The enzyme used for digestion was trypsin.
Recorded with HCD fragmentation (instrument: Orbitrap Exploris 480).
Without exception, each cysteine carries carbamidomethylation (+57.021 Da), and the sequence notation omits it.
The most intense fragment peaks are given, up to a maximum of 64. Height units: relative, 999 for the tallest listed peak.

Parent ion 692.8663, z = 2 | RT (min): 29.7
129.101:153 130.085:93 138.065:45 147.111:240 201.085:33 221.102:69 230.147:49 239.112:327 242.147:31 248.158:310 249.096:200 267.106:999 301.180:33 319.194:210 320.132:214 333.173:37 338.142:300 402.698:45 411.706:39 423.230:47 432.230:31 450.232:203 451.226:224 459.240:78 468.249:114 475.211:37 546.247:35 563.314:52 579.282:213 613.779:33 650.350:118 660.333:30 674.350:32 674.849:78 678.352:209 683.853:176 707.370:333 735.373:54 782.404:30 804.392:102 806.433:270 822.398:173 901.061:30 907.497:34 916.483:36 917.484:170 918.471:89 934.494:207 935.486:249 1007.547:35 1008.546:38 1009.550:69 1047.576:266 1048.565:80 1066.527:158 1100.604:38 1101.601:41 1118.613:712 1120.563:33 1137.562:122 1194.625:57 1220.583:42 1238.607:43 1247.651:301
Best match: HEALQVGSIMATK
Confidence: 0.99
Modified residues: none
Formula: C59H101N17O19S
Calculated mass: 1383.7180 Da
Mass error: +0.0 ppm
Backbone bonds with an ion: 12 of 12
Neutral mass: 1383.718 Da
Residues the ladder does not order: none
Peak labels:
y1-H2O: 129.101
y1-NH3: 130.085
y1: 147.111
internal-EA: 201.085
y2-H2O: 230.147
a2: 239.112
internal-LQ: 242.147
y2: 248.158
b2-H2O: 249.096
b2: 267.106
y3-H2O: 301.180
y3: 319.194
b3-H2O: 320.132
b3: 338.142
b8-H2O²⁺: 402.698
b8²⁺: 411.706
a4: 423.230
y4: 450.232
b4: 451.226
b9-H2O²⁺: 459.240
b9²⁺: 468.249
y5: 563.314
b5: 579.282
y6: 650.350
b6: 678.352
p-H2O²⁺: 683.853
y7: 707.370
b7: 735.373
b8-H2O: 804.392
y8: 806.433
b8: 822.398
a9: 907.497
y9-H2O: 916.483
b9-H2O: 917.484
y9: 934.494
b9: 935.486
y10: 1047.576
b10: 1066.527
y11-H2O: 1100.604
y11-H2O isotope: 1101.601
y11: 1118.613
b11: 1137.562
b12: 1238.607
y12: 1247.651